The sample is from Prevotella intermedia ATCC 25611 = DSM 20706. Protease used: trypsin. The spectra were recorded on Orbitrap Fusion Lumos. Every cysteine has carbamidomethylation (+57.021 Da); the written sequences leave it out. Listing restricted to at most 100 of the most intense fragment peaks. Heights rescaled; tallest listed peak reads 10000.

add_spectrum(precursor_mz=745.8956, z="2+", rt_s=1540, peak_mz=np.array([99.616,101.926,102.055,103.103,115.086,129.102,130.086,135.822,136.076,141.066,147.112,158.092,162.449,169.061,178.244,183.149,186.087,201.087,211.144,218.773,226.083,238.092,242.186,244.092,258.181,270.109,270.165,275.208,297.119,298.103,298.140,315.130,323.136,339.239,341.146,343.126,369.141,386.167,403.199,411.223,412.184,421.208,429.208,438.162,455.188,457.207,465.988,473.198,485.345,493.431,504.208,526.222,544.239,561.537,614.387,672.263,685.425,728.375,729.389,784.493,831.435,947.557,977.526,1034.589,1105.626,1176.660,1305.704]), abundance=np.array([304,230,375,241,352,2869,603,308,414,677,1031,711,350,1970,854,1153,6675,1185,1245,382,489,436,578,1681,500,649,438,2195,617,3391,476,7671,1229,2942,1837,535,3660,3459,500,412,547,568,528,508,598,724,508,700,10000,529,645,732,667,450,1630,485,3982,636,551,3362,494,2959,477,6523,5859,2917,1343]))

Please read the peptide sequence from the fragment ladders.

The precursor appears at m/z 745.8956 with charge 2+; its neutral mass is 1489.777 Da.

Start at 19.018 (water plus a proton) and follow the y series from the C-terminus:
y1 147.112: +128.094 = K
y2 275.208: +128.096 = K
y4 485.345: +210.137 = possibly L/I + P
y5 614.387: +129.042 = E
y6 685.425: +71.038 = A
y7 784.493: +99.068 = V
y8 947.557: +163.064 = Y
y9 1034.589: +87.032 = S
y10 1105.626: +71.037 = A
y11 1176.660: +71.034 = A
y12 1305.704: +129.044 = E
How far from the last y ion to MH+? 185.08 = possibly A + N, or G + Q

b series, N-terminal residue first, counted from a proton (1.007):
b2 186.087: +185.080 = possibly A + N, or G + Q
b3 315.130: +129.043 = E
b4 386.167: +71.037 = A
b5 457.207: +71.040 = A
b6 544.239: +87.032 = S

Result: [185.080 Da]EAASYVAE[210.137 Da]KK, incomplete where a mass is shown.

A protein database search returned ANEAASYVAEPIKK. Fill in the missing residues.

The gap of 185.080 is AN, calculated 185.080.
The gap of 210.137 is PI, calculated 210.137.
The peptide's calculated mass is 1489.778 Da.

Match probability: 99%
Interpreted peaks: E immonium (102.055); y(1)-H2O (129.102); y(1)-NH3 (130.086); Y immonium (136.076); y(1) (147.112); a(2) (158.092); b(2)-NH3 (169.061); int(PI-CO) (183.149); b(2) (186.087); int(EA) (201.087); int(PI) (211.144); int(NE-H2O) (226.083); int(IK) (242.186); int(NE) (244.092); y(2)-NH3 (258.181); y(2) (275.208); b(3)-H2O (297.119); b(3)-NH3 (298.103); int(AEP) (298.140); b(3) (315.130); int(PIK) (339.239); b(4)-NH3 (369.141); b(4) (386.167); int(AEPI) (411.223); int(ASYV) (421.208); a(5) (429.208); b(5) (457.207); y(4) (485.345); b(6)-H2O (526.222); b(6) (544.239); y(5) (614.387); y(6) (685.425); y(7) (784.493); y(8) (947.557); y(9) (1034.589); y(10) (1105.626); y(11) (1176.660); y(12) (1305.704)